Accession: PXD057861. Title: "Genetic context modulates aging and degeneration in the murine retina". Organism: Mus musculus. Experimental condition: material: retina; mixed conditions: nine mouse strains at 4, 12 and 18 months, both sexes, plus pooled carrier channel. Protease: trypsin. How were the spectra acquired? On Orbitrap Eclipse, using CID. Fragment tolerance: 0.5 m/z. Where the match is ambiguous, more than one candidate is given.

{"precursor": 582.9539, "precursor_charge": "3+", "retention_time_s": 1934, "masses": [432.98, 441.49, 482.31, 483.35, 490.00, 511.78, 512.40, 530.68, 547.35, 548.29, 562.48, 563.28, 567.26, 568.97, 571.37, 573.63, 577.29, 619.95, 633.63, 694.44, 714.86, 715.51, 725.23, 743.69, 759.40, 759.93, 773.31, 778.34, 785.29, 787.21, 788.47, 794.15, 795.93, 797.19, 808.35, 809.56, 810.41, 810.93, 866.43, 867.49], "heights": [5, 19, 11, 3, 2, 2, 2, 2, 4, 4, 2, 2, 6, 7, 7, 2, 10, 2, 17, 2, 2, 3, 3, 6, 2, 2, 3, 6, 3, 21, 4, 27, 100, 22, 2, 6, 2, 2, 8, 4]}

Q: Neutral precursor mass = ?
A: Result 1745.840 Da; calc: (m/z − 1.00728) × 3.

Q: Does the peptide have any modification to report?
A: Yes, it is modified: a TMTpro tag on the N-terminus.

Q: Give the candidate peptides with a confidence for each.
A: (tmtpro)-QGGFGDRNEYGSR
Chance of being right: 0.99

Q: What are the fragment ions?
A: 441.49 y7++ | 482.31 y4 | 483.35 y4 M+1 | 547.35 b3 | 568.97 b8++ | 577.29 prec-H2O+++ | 633.63 b9++ | 694.44 b4 | 714.86 b10++ | 725.23 y6 | 787.21 b12++ | 866.43 b6 | 867.49 b6 M+1